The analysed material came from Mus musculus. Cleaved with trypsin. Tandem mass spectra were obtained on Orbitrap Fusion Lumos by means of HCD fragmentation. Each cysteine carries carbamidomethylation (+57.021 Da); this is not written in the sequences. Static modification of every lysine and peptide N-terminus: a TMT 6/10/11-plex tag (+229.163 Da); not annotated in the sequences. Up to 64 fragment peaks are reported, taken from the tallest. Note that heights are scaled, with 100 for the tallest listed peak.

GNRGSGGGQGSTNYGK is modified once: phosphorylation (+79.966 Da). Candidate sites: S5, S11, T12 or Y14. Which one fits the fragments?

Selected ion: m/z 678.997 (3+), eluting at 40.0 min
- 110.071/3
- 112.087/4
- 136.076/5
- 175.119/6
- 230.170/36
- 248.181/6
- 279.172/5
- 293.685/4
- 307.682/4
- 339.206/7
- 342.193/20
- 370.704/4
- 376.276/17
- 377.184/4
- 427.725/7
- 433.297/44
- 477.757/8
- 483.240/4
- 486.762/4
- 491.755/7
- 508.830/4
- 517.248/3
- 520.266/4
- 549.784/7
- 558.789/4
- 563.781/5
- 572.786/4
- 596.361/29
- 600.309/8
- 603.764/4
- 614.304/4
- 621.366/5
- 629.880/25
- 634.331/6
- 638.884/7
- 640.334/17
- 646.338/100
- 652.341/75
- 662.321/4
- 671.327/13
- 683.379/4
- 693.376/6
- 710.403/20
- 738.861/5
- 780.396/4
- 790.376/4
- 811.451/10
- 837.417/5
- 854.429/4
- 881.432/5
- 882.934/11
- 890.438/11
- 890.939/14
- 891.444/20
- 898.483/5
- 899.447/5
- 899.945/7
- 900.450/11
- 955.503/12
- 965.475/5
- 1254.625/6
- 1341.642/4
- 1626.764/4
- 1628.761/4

S5 fits y6 at 898.483, y7 at 955.503 and y11 at 1254.625; the alternative, S11, fails to. Modification at S5 explains y5 at 811.451, y7 at 955.503 and y11 at 1254.625; modification at T12 does not. A modification at S5 accounts for y3 at 596.361, y4 at 710.403 and y7 at 955.503, whereas one at Y14 does not. The site is S5, and the peptide is written GNRGS(ph)GGGQGSTNYGK.

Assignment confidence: secure, 99%
Labelled peaks:
imm(R-NH3): 112.087
imm(Y): 136.076
tag ion: 230.170
b3^2: 279.172
b4^2: 307.682
b5-H3PO4^2: 342.193
b6-H3PO4^2: 370.704
y1: 376.276
b8-H3PO4^2: 427.725
y2: 433.297
b9-H3PO4^2: 491.755
b10-H3PO4^2: 520.266
b11-H3PO4^2: 563.781
y3: 596.361
b11-H2O^2: 603.764
b12-H3PO4^2: 614.304
parent-H3PO4^3: 646.338
b13-H3PO4^2: 671.327
b5-H3PO4: 683.379
y4-NH3: 693.376
y4: 710.403
y5: 811.451
y6: 898.483
y7: 955.503
y11: 1254.625
b13-H3PO4: 1341.642